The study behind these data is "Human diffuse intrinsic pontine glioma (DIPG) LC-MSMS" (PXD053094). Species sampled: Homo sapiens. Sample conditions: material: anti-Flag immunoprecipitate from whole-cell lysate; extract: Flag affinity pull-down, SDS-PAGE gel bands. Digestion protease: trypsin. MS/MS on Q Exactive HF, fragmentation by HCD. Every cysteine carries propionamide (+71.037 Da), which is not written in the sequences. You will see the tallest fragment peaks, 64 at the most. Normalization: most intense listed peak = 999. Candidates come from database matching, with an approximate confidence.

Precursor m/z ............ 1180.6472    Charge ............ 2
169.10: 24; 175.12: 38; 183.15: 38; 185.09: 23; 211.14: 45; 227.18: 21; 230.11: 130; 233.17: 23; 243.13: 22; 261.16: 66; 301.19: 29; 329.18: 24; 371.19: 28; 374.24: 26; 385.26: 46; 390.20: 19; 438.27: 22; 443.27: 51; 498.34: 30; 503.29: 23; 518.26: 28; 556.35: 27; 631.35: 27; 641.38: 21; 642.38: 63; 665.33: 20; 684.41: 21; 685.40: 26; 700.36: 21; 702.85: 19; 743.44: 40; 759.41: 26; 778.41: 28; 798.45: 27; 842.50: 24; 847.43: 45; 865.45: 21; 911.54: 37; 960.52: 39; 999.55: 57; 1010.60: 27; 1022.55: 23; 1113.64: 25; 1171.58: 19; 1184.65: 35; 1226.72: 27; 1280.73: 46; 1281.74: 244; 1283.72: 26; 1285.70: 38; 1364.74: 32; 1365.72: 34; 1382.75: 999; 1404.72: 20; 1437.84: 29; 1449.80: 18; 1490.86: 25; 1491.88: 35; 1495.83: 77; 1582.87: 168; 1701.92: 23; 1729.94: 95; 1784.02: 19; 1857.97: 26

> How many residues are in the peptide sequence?
It contains 20 residues.

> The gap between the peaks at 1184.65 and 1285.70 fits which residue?
A difference of 101.05 is observed; it matches threonine (T), residue mass 101.05.

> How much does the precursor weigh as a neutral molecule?
It is 2359.280 Da, since (m/z − 1.00728) × 2 gives that value.

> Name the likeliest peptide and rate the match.
LFLEQFSIPTCVLNGELPLR [99%]

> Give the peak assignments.
y1+ +R = 175.12, y3+ +PL = 385.26, y4+ +L = 498.34, y6+ +GE = 684.41, y7+ +N = 798.45, y8+ +L = 911.54, y9+ +V = 1010.60, y10+ +C = 1184.65, y11+ +T = 1285.70, y12+ +P = 1382.75, y13+ +I = 1495.83, y14+ +S = 1582.87, y15+ +F = 1729.94, y16+ +Q = 1857.97, b2+ +LF = 261.16, b3+ +L = 374.24, b4+ +E = 503.29, b5+ +Q = 631.35, b6+ +F = 778.41, b7+ +S = 865.45, y12-H2O+ = 1364.74, y12-NH3+ = 1365.72, b7-H2O+ = 847.43, b8-H2O+ = 960.52, a2+ = 233.17, int IP-CO = 183.15, int IP = 211.14, int LE = 243.13, int LEQ = 371.19, int FLEQ = 518.26

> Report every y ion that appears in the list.
y1, y3, y4, y6, y7, y8, y9, y10, y11, y12, y13, y14, y15 and y16.